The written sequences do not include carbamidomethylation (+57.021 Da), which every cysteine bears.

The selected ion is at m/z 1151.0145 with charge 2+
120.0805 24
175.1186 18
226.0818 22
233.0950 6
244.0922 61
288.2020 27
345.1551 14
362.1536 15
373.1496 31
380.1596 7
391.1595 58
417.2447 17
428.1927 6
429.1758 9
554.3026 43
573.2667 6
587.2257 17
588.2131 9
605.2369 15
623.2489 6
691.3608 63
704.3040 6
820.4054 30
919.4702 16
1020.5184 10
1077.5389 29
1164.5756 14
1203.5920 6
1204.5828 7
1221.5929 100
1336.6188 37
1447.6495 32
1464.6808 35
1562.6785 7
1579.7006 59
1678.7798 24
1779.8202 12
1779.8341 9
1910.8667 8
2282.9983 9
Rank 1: ENFMTVDQDGSGTVEHHELR (prob. 99%)
PTMs: none; Calculated monoisotopic mass: 2300.0128 Da; Mass error: +0.7 ppm; Explained intensity: 91%; Backbone bonds with an ion: 18 of 19; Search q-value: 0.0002
Labelled peaks:
120.0805 24 imm. F
175.1186 18 y1
226.0818 22 b2-H2O
233.0950 6 internal MT
244.0922 61 b2
288.2020 27 y2
345.1551 14 unassigned
362.1536 15 internal FMT-H2O
373.1496 31 b3-H2O
380.1596 7 internal FMT
391.1595 58 b3
417.2447 17 y3
428.1927 6 unassigned
429.1758 9 unassigned
554.3026 43 y4
573.2667 6 unassigned
587.2257 17 unassigned
588.2131 9 unassigned
605.2369 15 b5-H2O
623.2489 6 b5
691.3608 63 y5
704.3040 6 b6-H2O
820.4054 30 y6
919.4702 16 y7
1020.5184 10 y8
1077.5389 29 y9
1164.5756 14 y10
1203.5920 6 y11-H2O
1204.5828 7 unassigned
1221.5929 100 y11
1336.6188 37 y12
1447.6495 32 y13-NH3
1464.6808 35 y13
1562.6785 7 y14-NH3
1579.7006 59 y14
1678.7798 24 y15
1779.8202 12 y16
1779.8341 9 unassigned
1910.8667 8 y17
2282.9983 9 unassigned

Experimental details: Conditions of this sample: material: cells. The protein sample was treated with trypsin for digestion. MS instrument: Orbitrap Fusion Lumos.